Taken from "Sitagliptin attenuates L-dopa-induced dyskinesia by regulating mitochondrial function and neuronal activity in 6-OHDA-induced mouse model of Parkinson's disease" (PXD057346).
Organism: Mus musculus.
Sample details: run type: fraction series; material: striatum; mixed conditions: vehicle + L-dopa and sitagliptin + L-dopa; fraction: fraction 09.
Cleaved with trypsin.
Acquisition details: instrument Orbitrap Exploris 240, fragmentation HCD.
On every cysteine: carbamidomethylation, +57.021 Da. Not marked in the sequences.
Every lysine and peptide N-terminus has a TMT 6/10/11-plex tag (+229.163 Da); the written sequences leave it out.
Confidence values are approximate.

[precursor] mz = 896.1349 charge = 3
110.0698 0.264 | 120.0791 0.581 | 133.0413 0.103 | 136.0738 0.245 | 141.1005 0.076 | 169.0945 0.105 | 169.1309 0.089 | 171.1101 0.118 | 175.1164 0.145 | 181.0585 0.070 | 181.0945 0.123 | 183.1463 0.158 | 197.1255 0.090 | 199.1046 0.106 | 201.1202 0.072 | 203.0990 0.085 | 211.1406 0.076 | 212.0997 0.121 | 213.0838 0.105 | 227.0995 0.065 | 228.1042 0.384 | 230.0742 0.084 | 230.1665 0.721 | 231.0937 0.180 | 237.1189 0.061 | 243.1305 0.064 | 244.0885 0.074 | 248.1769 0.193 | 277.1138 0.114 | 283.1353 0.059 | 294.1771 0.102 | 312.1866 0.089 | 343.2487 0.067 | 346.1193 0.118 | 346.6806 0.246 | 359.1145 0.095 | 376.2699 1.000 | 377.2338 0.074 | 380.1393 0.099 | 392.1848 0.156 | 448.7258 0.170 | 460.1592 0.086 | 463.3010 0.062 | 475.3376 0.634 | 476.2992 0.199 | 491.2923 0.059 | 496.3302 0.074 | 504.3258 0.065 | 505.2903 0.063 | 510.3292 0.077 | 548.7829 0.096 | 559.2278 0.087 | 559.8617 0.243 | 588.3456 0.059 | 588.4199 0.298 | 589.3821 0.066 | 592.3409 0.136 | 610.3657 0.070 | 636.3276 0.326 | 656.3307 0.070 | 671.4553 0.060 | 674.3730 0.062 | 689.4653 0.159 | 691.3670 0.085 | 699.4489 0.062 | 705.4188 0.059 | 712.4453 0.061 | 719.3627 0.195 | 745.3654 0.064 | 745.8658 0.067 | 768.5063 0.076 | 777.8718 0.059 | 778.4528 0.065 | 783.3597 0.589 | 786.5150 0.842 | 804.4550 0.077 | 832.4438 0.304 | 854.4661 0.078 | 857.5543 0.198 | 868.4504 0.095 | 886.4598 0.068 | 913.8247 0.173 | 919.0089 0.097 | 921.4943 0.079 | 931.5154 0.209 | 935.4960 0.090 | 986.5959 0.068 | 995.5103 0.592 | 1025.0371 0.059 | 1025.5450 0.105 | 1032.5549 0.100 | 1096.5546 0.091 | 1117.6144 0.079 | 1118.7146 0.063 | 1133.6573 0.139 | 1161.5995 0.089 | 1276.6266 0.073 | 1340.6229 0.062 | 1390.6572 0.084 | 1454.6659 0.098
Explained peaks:
376.27,y1
475.34,y2
588.42,y3
689.47,y4
786.52,y5
857.55,y6
986.60,y7
1133.66,y8
377.23,b1
476.30,b2
636.33,b3
783.36,b4
995.51,b6
1096.55,b7
1340.62,b9
1454.67,b10
671.46,y4-H2O
768.51,y5-H2O
719.36,b4-CH4SO
832.44,b5-CH4SO
931.52,b6-CH4SO
1032.55,b7-CH4SO
1161.60,b8-CH4SO
1276.63,b9-CH4SO
1390.66,b10-CH4SO
294.18,int. PTL-H2O
312.19,int. PTL
346.12,int. TED
359.11,int. EDN
460.16,int. TEDN
120.08,F immonium
133.04,C(cam) immonium
230.17,cleaved tag
Suggested sequence: FVCM(+15.99)LVTEDNVFEAPTLVK, 0.99
PTMs: oxidation on M4
Formula: C116[13C]8H198N24[15N]2O35S2
Theoretical neutral mass: 2685.4163 Da
Precursor mass error: -12.5 ppm
Share of listed intensity explained: 55%
Bonds covered: 16 of 18
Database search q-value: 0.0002
Protein match: CD166 antigen (Alcam, Q61490)
Location: 111-129
Neutral mass: 2685.383 Da
Likely interfering peptide: M(+15.99)LQEDELRDAVLLVFANKQDM(+15.99)PNAMPVSELTDK, charge 5, m/z 896.86; its peaks: y2 491.29, y3 592.34, y4 705.42, y6 921.49, y8 1117.61